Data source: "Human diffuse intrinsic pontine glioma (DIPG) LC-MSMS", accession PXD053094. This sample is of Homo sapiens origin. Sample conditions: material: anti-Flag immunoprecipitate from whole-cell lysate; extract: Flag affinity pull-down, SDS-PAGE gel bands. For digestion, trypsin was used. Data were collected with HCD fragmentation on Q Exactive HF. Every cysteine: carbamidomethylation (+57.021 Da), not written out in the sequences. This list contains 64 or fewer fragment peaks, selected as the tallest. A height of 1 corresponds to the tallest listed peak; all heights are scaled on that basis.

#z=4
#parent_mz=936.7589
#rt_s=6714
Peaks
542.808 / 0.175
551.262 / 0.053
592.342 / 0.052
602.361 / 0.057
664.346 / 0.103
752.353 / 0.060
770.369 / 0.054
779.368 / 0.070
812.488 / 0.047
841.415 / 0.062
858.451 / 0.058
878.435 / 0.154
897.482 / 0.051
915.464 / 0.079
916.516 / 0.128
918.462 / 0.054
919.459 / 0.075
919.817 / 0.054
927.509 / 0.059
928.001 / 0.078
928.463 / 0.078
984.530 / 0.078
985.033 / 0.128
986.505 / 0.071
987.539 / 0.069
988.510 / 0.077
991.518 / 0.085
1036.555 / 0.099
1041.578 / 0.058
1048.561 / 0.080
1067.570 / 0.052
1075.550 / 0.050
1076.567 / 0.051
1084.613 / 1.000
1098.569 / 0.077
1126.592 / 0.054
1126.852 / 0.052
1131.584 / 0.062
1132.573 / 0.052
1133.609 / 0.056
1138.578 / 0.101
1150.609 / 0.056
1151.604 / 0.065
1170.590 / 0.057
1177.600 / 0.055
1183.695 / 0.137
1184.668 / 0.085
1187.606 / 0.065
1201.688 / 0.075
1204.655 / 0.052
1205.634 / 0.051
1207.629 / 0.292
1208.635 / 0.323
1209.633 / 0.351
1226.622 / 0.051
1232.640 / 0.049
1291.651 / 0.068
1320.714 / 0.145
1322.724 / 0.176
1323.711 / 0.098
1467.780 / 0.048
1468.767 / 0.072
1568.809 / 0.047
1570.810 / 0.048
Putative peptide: ENVADQIAFQAAGGLTALEHILQAVVPATNVNTVLR
Reliability: low
Observed mass: 3743.006 Da
Peak labels: 602.36 = y5, 916.52 = y8, 1084.61 = y10, 542.81 = y10²⁺, 1183.70 = y11, 592.34 = y11²⁺, 770.37 = b7, 841.42 = b8, 1075.55 = b21²⁺, 1067.57 = y10-NH3, 752.35 = b7-H2O, 1187.61 = b23-NH3²⁺